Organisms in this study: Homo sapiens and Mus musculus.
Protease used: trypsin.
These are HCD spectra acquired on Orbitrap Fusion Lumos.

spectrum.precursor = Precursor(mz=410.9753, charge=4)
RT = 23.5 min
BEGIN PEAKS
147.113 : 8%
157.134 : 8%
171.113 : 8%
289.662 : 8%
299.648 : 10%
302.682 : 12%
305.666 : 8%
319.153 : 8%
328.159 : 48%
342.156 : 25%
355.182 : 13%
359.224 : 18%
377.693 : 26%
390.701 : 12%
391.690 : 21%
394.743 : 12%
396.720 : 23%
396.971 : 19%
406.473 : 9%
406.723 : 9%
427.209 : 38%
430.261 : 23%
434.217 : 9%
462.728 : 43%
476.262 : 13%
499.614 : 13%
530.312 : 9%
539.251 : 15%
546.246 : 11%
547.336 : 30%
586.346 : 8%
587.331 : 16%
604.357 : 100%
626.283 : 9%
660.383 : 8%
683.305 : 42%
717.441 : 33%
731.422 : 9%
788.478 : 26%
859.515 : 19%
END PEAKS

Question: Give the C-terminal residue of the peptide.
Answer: K, lysine.

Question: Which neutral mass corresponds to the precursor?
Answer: The m/z less the proton mass (1.00728), all multiplied by 4, is 1639.872 Da.

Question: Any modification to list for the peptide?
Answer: No modification to report.

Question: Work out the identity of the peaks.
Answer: y(1) = 147.11, y(4) = 547.34, y(5) = 604.36, y(5)^2+ = 302.68, y(6) = 717.44, y(6)^2+ = 359.22, y(7) = 788.48, y(7)^2+ = 394.74, y(8) = 859.52, y(8)^2+ = 430.26, y(13)^3+ = 499.61, y(14)^4+ = 396.72, b(5) = 546.25, b(6) = 683.31, b(6)^2+ = 342.16, b(7)^2+ = 391.69, b(8)^2+ = 427.21, b(9)^2+ = 462.73, y(4)-17 = 530.31, y(5)-17 = 587.33, prec-18^4+ = 406.47, prec-17^4+ = 406.72, internal VA = 171.11, internal MNRH = 539.25, y(14)^4+ M+1 = 396.97

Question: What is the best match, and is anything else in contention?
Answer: GSMNRHVAAIGPRFK
Assignment confidence: near certain